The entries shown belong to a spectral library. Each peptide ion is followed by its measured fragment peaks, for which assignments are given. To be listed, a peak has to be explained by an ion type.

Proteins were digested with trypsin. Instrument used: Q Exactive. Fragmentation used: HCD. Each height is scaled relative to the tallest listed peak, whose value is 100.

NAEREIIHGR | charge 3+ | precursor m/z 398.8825
x = 84.045 abundance = 10 ann = E-H2O immonium
x = 86.097 abundance = 100 ann = L/I immonium
x = 87.055 abundance = 16 ann = a1
x = 102.055 abundance = 8 ann = E immonium
x = 110.071 abundance = 29 ann = H immonium
x = 158.092 abundance = 16 ann = a2
x = 175.119 abundance = 25 ann = y1
x = 185.103 abundance = 28 ann = y3^2
x = 186.087 abundance = 4 ann = b2
x = 195.089 abundance = 4 ann = internal-HG
x = 201.085 abundance = 3 ann = internal-AE
x = 232.139 abundance = 24 ann = y2
x = 241.645 abundance = 5 ann = y4^2
x = 352.171 abundance = 4 ann = y3-NH3
x = 369.197 abundance = 48 ann = y3
x = 393.205 abundance = 4 ann = precursor-NH3^3
x = 440.756 abundance = 4 ann = y7^2
x = 471.224 abundance = 4 ann = b4
x = 482.278 abundance = 19 ann = y4
x = 505.276 abundance = 19 ann = y8^2
x = 540.795 abundance = 28 ann = y9^2
x = 572.277 abundance = 3 ann = a5
x = 600.270 abundance = 11 ann = b5
x = 685.362 abundance = 5 ann = a6
x = 696.326 abundance = 5 ann = b6-NH3
x = 713.355 abundance = 9 ann = b6
Confidence in the match: very strong, 99%